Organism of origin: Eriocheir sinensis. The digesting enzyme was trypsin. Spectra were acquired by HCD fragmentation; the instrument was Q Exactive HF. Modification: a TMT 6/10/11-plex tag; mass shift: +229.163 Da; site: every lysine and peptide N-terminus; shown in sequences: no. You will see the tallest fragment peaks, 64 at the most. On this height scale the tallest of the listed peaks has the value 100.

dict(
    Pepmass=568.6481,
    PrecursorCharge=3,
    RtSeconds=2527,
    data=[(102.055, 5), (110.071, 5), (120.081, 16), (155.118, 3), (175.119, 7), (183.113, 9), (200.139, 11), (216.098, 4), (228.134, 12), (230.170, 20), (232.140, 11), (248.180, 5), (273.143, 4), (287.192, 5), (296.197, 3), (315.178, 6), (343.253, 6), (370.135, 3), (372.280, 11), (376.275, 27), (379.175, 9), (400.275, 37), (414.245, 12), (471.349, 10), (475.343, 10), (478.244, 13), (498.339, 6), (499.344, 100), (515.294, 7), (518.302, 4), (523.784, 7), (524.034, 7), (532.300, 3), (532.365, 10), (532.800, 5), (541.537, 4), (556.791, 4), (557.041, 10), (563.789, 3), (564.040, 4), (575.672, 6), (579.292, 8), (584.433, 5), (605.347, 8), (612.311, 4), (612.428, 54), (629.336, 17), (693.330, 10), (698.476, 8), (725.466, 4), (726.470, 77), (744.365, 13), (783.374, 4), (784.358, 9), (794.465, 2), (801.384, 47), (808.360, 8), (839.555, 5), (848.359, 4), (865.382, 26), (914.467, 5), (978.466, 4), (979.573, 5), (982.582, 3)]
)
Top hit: GIVINIGDNTVM[Oxidation]GR 99%
Formula: C69[13C]4H127N20[15N]O23S
Backbone bonds with an ion: 13 of 13
Protein: Sodium/potassium-transporting ATPase subunit alpha (R4VGQ9)
Residues: 270-283
Matched peaks: 499.344 is b3, 726.470 is b5, 612.428 is b4, 801.384 is y8-CH4SO, 400.275 is b2, 865.382 is y8, 230.170 is whole tag, 629.336 is y6-CH4SO, 478.244 is y4, 744.365 is y7-CH4SO, 228.134 is int. IN, 414.245 is y4-CH4SO, 200.139 is int. IN-CO, 372.280 is a2, 232.140 is y2, 471.349 is a3, 693.330 is y6, 379.175 is y3, 698.476 is a5, 808.360 is y7, 579.292 is y5, 175.119 is y1, 515.294 is y5-CH4SO, 315.178 is y3-CH4SO, 287.192 is b1, 584.433 is a4, 839.555 is b6, 914.467 is y9-CH4SO, 848.359 is y8-NH3, 216.098 is int. NT, 978.466 is y9